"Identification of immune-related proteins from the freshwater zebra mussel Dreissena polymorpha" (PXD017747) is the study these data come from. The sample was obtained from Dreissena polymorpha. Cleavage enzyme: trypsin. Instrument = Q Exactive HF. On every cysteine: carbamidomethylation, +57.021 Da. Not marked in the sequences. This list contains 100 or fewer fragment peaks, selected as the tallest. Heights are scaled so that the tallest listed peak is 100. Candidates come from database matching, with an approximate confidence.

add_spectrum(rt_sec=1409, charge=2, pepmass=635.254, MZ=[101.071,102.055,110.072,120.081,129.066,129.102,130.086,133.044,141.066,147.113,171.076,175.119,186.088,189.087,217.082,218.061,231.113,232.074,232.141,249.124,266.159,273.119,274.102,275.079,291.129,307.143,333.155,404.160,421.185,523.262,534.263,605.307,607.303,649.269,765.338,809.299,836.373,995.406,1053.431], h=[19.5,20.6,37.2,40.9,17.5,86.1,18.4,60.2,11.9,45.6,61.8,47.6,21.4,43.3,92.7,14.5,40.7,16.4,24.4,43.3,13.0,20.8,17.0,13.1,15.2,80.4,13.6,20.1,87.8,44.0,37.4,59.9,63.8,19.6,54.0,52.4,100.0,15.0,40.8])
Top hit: TDGCACALNCK (confidence 0.99)
PTMs: only the fixed ones | Molecular formula: C47H80N16O19S3 | Explained intensity: 55% | Backbone bonds with an ion: 8 of 10 | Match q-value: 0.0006 | Protein: Uncharacterized protein (DPMN_119458, A0A9D4GJC3) | Position in protein: 27-37 | Species: Dreissena polymorpha | Peptide ends: one end was not made by the enzyme
What each peak is: 836.373 [y7]; 217.082 [b2]; 421.185 [y3]; 129.102 [y1-H2O]; 307.143 [y2]; 133.044 [imm. C(cam)]; 605.307 [y5]; 765.338 [y6]; 147.113 [y1]; 189.087 [a2]; 1053.431 [y9]; 404.160 [y3-NH3]; 130.086 [y1-NH3]; 274.102 [b3]; 232.074 [int(CA)]; 218.061 [int(GC)]; 275.079 [int(NC)]